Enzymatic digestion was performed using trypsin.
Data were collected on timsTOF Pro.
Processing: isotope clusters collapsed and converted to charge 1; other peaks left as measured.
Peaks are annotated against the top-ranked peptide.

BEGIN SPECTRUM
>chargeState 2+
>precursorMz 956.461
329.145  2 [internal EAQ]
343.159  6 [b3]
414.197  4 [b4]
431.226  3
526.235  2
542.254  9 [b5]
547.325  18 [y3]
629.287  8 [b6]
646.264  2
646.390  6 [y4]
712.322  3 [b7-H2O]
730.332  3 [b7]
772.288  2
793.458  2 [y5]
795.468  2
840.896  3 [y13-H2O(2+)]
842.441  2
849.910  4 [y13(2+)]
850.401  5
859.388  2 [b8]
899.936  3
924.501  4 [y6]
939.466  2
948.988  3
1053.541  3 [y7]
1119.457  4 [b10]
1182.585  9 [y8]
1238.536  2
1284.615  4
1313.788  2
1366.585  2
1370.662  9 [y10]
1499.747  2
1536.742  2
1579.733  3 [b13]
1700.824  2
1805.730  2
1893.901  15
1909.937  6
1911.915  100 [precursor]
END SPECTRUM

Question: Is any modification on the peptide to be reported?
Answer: Yes, it bears hydroxyisobutyrylation on K13.

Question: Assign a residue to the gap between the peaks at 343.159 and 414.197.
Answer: The residue matching the gap of 71.038 is alanine (A), residue mass 71.037.

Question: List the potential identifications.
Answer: NVEAQSTEEMFVK[hydroxyisobutyryl]WK [90%]

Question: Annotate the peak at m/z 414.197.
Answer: Ion: b4. m/z: 414.197. Corresponds to the first 4 residues (NVEA), charge 1+.

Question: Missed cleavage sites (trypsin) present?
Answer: Missed cleavages: none.